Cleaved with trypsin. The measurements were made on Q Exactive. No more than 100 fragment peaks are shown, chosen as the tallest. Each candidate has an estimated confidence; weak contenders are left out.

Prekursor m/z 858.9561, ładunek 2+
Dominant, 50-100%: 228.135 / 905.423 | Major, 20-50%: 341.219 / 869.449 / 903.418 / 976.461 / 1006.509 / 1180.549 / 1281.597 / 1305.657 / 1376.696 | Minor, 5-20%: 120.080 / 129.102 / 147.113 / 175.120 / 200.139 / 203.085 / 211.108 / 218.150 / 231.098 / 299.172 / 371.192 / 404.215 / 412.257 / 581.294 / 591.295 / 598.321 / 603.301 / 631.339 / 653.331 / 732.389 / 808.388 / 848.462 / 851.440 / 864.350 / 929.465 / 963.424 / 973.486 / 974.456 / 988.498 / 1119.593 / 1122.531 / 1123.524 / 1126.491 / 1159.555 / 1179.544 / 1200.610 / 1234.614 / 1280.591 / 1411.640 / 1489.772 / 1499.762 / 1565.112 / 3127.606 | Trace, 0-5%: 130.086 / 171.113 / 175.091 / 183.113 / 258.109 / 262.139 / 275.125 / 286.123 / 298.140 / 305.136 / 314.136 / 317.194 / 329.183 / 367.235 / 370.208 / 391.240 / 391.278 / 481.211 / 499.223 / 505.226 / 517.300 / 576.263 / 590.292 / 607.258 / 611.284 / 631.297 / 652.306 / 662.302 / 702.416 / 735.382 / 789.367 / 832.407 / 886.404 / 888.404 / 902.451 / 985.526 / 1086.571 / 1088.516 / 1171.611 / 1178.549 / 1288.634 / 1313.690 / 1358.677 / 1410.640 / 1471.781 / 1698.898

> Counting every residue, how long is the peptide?
16 residues long.

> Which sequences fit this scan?
LNIAADIHHTNIGEAK
ID confidence: 99%

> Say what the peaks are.
129.102 [y1-H2O], 130.086 [y1-NH3], 147.113 [y1], 171.113 [internal IG], 200.139 [a2], 211.108 [b2-NH3], 218.150 [y2], 228.135 [b2], 258.109 [internal AAD], 275.125 [internal HH], 299.172 [internal NIA], 329.183 [y3-H2O], 341.219 [b3], 370.208 [internal NIAA], 371.192 [internal IAAD], 404.215 [y4], 412.257 [b4], 517.300 [y5], 581.294 [b6-NH3], 598.321 [b6], 631.339 [y6], 653.331 [y12^2], 732.389 [y7], 848.462 [b8], 851.440 [y8-H2O], 869.449 [y8], 985.526 [b9], 988.498 [y9-H2O], 1006.509 [y9], 1086.571 [b10], 1119.593 [y10], 1200.610 [b11], 1234.614 [y11], 1288.634 [y12-NH3], 1305.657 [y12], 1313.690 [b12], 1358.677 [y13-H2O], 1376.696 [y13], 1471.781 [y14-H2O], 1489.772 [y14], 1499.762 [b14]

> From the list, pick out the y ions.
y1, y2, y4, y5, y6, y7, y8, y9, y10, y11, y12, y13 and y14.

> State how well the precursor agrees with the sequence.
The calculated m/z comes out at 858.9550, for an error of +1.3 ppm.

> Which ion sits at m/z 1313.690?
The signal at m/z 1313.690 is annotated b12: the first 12 residues (LNIAADIHHTNI), charge 1+.

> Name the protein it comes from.
PTS sugar transporter subunit IIB (FUT82_11200, A0A0B7GUK2, Treponema phagedenis), residues 29 to 44.